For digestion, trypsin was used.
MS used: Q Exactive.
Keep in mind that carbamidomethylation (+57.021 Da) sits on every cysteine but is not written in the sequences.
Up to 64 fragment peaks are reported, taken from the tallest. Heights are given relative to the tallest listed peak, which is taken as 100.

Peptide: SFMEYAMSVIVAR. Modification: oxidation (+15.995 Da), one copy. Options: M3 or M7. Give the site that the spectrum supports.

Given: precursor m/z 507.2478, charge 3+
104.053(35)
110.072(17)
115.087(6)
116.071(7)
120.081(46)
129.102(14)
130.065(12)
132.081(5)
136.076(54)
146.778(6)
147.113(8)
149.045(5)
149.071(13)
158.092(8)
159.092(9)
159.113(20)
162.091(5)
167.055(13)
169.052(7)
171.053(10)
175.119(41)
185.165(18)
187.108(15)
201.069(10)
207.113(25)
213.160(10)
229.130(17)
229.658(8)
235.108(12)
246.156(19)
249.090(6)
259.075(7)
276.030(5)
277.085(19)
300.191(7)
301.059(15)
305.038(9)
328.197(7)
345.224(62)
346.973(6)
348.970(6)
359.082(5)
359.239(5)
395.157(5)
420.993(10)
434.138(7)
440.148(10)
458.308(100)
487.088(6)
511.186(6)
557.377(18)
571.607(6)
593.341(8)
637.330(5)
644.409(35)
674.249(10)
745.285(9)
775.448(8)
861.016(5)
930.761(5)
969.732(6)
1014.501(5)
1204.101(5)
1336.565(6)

The site turns out to be M3: SFM[Oxidation]EYAMSVIVAR. When tested against b5 at 674.249, b6 at 745.285 and y7 at 775.448, the placement at M3 holds and the placement at M7 does not.

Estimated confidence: very high, 99%
Fragment annotation:
104.053,immonium M
120.081,immonium F
136.076,immonium Y
158.092,y1-NH3
159.113,int SV-CO
175.119,y1
185.165,int VI-CO
187.108,int SV
207.113,a2
213.160,int VI
229.130,y2-NH3
229.658,y4²⁺
235.108,b2
246.156,y2
249.090,int M[Oxidation]E-CO
259.075,int M[Oxidation]E-H2O
277.085,int M[Oxidation]E
300.191,int SVI
328.197,y3-NH3
345.224,y3
440.148,int M[Oxidation]EY
458.308,y4
511.186,b4
557.377,y5
644.409,y6
674.249,b5
745.285,b6
775.448,y7